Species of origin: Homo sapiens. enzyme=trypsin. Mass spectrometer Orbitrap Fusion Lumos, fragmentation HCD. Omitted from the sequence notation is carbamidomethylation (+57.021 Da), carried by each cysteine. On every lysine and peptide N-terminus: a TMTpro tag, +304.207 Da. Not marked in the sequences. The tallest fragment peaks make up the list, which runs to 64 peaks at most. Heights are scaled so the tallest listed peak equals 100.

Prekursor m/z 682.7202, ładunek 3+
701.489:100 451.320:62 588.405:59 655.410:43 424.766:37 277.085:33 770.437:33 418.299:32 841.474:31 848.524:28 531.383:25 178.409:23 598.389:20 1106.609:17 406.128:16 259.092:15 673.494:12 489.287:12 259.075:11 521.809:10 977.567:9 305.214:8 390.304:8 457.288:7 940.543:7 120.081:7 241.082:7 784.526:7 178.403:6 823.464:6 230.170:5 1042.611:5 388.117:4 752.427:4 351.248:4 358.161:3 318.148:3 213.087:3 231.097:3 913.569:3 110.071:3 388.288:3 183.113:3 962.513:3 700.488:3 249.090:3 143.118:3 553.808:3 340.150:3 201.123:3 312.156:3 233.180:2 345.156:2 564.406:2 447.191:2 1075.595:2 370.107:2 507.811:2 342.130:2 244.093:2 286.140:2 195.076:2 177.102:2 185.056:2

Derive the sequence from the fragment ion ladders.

Taking the precursor at m/z 682.7202 with its charge of 3+, we get a neutral mass of 2045.139 Da.

The y series goes from the C-terminus, and its starting value is water plus a proton (19.018):
y1 451.320: +432.302 = K(+304.21)
y2 598.389: +147.069 = F
y3 655.410: +57.021 = G
y4 770.437: +115.027 = D
y5 841.474: +71.037 = A
y6 940.543: +99.069 = V
From the last y ion up to MH+: 1105.60 = a stretch that the mass alone does not identify

In the b series, reading runs from the N-terminus and begins at a proton (1.007):
b1 418.299: +417.292 = L/I with the terminal +304.21
b2 531.383: +113.084 = L/I
b3 588.405: +57.022 = G
b4 701.489: +113.084 = L/I
b5 848.524: +147.035 = M(+15.99)
b6 977.567: +129.043 = E
b7 1106.609: +129.042 = E

The peptide that matches is IIGIM[Oxidation]EEVADGFK, with a calculated mass of 2045.136 Da. The masses do not tell L from I, so that choice is not read from the ladders.

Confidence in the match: high
Labelled peaks: y1+ at 451.32 | y2+ at 598.39 | y3+ at 655.41 | y4+ at 770.44 | y5+ at 841.47 | y6+ at 940.54 | b1+ at 418.30 | b2+ at 531.38 | b3+ at 588.41 | b4+ at 701.49 | b5+ at 848.52 | b6+ at 977.57 | b7+ at 1106.61 | y4-H2O+ at 752.43 | y5-H2O+ at 823.46 | b5-CH4SO+ at 784.53 | b6-CH4SO+ at 913.57 | b7-CH4SO+ at 1042.61 | a1+ at 390.30 | a4+ at 673.49 | int EE-CO at 231.10 | int EE-H2O at 241.08 | int ADG at 244.09 | int M[Oxidation]E-CO at 249.09 | int M[Oxidation]E-H2O at 259.08 | int EE at 259.09 | int M[Oxidation]E at 277.09 | int VAD at 286.14 | int GIM[Oxidation] at 318.15 | int EEV-H2O at 340.15 | int EEV at 358.16 | int M[Oxidation]EE-H2O at 388.12 | int M[Oxidation]EE at 406.13 | int GIM[Oxidation]E at 447.19 | imm(F) at 120.08 | tag ion at 305.21